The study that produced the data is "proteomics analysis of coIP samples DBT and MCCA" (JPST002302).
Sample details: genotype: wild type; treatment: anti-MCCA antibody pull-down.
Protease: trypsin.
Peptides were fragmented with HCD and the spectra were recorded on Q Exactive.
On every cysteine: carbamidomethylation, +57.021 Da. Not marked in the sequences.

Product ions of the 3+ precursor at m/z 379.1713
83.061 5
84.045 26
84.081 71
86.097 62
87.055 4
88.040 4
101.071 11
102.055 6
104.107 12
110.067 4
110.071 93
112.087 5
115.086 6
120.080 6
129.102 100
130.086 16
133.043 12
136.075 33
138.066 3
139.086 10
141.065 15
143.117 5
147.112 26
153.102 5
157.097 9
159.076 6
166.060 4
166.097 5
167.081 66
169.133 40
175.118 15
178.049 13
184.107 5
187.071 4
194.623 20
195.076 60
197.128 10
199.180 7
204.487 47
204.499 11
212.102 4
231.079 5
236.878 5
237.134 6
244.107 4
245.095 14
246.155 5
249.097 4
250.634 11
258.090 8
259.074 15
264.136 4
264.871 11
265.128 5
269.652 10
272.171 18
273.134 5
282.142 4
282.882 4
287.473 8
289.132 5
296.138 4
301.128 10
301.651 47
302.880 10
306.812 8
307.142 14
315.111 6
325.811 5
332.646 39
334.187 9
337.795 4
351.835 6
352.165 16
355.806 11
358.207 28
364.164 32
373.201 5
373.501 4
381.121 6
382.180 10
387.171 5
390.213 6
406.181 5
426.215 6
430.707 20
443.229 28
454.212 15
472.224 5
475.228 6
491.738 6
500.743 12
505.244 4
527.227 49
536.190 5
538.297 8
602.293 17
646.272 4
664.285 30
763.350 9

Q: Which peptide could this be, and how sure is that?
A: QM(ox)PVHYGCK
Posterior probability: 0.99
Runners-up: none found

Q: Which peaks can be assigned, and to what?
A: Imm-Q-NH3 84.045, Imm-K-NH3 84.081, a1 101.071, Imm-H 110.071, y1-H2O 129.102, y1-NH3 130.086, Imm-C(cam) 133.043, Imm-Y 136.075, y1 147.112, b2-CH4SO 212.102, b2-H2O 258.090, b2-NH3 259.074, y7^3+ 287.473, y2-H2O 289.132, b5-H2O^2+ 296.138, y2 307.142, y5^2+ 332.646, internal-PVH 334.187, y3 364.164, internal-YGC 381.121, y6^2+ 382.180, b7-H2O^2+ 406.181, y7^2+ 430.707, b4-H2O 454.212, b4 472.224, y4 527.227, y5 664.285, y6 763.350